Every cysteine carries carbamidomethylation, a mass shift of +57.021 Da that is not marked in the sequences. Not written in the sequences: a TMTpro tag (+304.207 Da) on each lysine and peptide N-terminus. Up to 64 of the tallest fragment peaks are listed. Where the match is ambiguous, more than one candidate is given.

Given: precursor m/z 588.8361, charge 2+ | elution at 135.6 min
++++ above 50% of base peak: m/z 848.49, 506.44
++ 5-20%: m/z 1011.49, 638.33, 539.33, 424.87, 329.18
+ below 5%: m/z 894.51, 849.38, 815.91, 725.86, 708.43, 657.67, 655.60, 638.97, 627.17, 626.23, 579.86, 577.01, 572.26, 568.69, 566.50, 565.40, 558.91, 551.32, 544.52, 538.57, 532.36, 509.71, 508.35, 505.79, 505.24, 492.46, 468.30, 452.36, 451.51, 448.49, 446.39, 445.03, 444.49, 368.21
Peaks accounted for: y2 (329.18), y4 (539.33), y5 (626.23), b2 (551.32), b3 (638.33), b5 (848.49), b6 (1011.49), parent-H2O 2+ (579.86), b5 13C (849.38)
Matches: {"FVSPIYF": 0.50, "FVSPLYF": 0.50}
I/L variants: identical fragment masses.

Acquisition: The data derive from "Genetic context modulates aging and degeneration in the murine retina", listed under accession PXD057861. The sample was sourced from Mus musculus. Recorded for this sample: material: retina; mixed conditions: nine mouse strains at 4, 12 and 18 months, both sexes, plus pooled carrier channel. Proteins were cut into peptides with trypsin. The spectra come from Orbitrap Eclipse, and fragmentation was by CID. Expect fragment mass errors of up to 0.5 m/z.